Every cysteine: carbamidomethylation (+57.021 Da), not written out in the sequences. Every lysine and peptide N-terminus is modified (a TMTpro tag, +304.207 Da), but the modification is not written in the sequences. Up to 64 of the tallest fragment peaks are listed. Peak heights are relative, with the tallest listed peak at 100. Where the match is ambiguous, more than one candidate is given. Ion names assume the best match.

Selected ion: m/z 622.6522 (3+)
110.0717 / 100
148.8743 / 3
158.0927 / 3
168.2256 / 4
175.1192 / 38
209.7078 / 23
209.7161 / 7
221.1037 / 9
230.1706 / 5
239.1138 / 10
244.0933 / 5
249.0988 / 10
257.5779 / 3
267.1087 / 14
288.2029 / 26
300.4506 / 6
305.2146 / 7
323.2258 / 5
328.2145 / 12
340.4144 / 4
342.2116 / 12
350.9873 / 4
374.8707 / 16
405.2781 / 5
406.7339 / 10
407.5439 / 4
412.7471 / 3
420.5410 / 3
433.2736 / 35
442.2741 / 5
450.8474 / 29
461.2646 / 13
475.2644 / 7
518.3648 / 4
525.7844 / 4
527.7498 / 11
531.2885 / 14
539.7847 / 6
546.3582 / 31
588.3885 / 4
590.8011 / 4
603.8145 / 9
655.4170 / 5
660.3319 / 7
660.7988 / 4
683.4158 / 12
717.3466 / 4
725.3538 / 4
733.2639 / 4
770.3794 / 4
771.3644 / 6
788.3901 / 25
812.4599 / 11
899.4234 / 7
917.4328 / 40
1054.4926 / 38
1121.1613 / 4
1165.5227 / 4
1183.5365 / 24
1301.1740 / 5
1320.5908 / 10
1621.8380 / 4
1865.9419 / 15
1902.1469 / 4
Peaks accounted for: [(175.12, "y1"), (288.20, "y2"), (531.29, "y4"), (660.33, "y5"), (788.39, "y6"), (917.43, "y7"), (1054.49, "y8"), (527.75, "y8++"), (1183.54, "y9"), (1320.59, "y10"), (660.80, "y10++"), (717.35, "y11++"), (433.27, "b1"), (546.36, "b2"), (683.42, "b3"), (342.21, "b3++"), (812.46, "b4"), (406.73, "b4++"), (475.26, "b5++"), (539.78, "b6++"), (603.81, "b7++"), (725.35, "b9++"), (158.09, "y1-NH3"), (770.38, "y6-H2O"), (771.36, "y6-NH3"), (899.42, "y7-H2O"), (1165.52, "y9-H2O"), (405.28, "a1"), (518.36, "a2"), (655.42, "a3"), (1865.94, "p"), (239.11, "HE-CO internal"), (244.09, "EN internal"), (249.10, "HE-H2O internal"), (267.11, "HE internal"), (110.07, "immonium H"), (305.21, "tag ion")]
Candidates:
#1 QIHEHEQENELR | high, 99%
Formula: C72[13C]7H125N23[15N]2O27
Calculated mass: 1864.9352 Da
Precursor mass error: -0.2 ppm
Protein: Serine/threonine-protein kinase TAO3 (TAOK3, Q9H2K8)
Residues: 447-458
Taxon: Homo sapiens

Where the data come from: Sample species: Homo sapiens. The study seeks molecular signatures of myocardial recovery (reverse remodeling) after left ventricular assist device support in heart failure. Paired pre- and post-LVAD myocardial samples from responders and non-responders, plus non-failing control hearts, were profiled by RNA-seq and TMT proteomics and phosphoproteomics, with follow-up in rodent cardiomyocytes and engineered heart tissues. Proteolytic enzyme: trypsin. Mass spectrometer used: Q Exactive HF-X. The software merged each recognised isotope cluster into one peak at charge 1.